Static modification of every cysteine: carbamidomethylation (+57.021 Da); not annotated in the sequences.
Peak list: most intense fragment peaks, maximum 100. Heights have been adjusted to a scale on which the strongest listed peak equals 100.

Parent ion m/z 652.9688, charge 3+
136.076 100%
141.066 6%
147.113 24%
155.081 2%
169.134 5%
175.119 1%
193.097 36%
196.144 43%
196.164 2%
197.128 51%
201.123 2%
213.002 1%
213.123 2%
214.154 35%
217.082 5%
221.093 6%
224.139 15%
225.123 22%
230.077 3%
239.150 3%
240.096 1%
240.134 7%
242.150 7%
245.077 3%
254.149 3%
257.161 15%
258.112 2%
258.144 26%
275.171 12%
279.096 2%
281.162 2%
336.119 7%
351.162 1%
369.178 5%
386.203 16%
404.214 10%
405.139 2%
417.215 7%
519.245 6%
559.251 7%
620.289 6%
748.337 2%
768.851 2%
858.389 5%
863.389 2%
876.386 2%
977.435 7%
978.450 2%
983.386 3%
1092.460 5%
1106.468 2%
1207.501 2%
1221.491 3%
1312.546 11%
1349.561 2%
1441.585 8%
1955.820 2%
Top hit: QLGYDNFDRDLTDEQK (prob. 0.90)
Molecular formula: C83H125N23O32 | Theoretical neutral mass: 1955.8861 Da | Bonds covered: 7 of 15 | Residues whose order the peaks leave open: Q1-L2, G3-Y4, D5-L11
Explained peaks:
ion	m/z
y1	147.113
y2	275.171
y3	404.214
y4	519.245
y5	620.289
y12++	748.337
y14++	858.389
b2	242.150
y2-H2O	257.161
y2-NH3	258.144
y3-H2O	386.203
b2-H2O	224.139
b2-NH3	225.123
b3-H2O	281.162
b5-H2O	559.251
b10-NH3	1207.501
a2	214.154
internal GY-CO	193.097
internal TD	217.082
internal GY	221.093
internal DN	230.077
internal DE	245.077
internal YD	279.096
internal GYD	336.119
imm(Y)	136.076

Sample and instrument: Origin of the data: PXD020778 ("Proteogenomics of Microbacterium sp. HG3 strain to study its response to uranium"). The specimen is from Microbacterium sp. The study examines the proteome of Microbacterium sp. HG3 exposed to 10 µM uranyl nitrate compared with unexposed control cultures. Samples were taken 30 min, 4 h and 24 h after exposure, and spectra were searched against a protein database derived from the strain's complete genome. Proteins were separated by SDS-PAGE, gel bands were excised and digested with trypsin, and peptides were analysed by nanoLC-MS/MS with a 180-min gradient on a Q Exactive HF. Conditions of this sample: strain: HG3. Peptides were generated by digestion with trypsin. Acquired on Q Exactive HF.